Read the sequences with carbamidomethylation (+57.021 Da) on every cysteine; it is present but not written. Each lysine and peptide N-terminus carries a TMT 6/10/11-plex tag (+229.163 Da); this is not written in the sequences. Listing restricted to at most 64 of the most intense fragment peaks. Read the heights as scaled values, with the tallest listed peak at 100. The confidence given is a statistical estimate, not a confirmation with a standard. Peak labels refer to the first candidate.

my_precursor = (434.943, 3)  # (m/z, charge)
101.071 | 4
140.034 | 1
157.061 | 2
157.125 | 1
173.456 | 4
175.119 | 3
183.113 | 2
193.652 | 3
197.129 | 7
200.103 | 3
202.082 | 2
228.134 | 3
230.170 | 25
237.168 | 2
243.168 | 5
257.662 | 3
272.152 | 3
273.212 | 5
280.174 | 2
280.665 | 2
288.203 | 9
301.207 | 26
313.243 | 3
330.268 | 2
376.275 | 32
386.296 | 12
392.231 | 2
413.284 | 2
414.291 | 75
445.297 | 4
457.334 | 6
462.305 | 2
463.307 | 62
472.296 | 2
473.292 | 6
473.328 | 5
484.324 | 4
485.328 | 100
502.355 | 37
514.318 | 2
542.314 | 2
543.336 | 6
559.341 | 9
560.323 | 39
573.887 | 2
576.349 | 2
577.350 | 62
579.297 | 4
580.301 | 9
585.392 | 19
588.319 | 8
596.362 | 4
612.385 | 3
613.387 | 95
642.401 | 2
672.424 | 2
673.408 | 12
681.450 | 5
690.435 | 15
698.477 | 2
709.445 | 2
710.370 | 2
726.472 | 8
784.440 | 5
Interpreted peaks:
y1 376.275
y2 463.307
y3 577.350
y4 690.435
b1 301.207
b2 414.291
b3 485.328
b4 613.387
b5 726.472
y2-H2O 445.297
y3-H2O 559.341
y3-NH3 560.323
y3-H2O++ 280.174
y3-NH3++ 280.665
y4-H2O 672.424
y4-NH3 673.408
b4-NH3 596.362
b5-NH3 709.445
a1 273.212
a2 386.296
a3 457.334
a4 585.392
a5 698.477
internal AQ 200.103
internal NS 202.082
internal LN 228.134
immonium Q 101.071
intact tag 230.170
Leading candidate: AIAQLNSK [confident]
Molecular formula: C52[13C]8H105N13[15N]2O16
Calculated mass: 1301.8073 Da
Matched intensity: 80%
Cleavages seen: 7 of 7
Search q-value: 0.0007
Protein match: Neprilysin (MME, P08473)
Protein's organism: Homo sapiens
Observed mass: 1301.807 Da
Order not fixed by the main ion series: none

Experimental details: The sample derives from Homo sapiens. Sample details: material: sperm from semen; clinical group: normal. Protease used: trypsin. MS2 spectra: HCD, acquired on Orbitrap Fusion.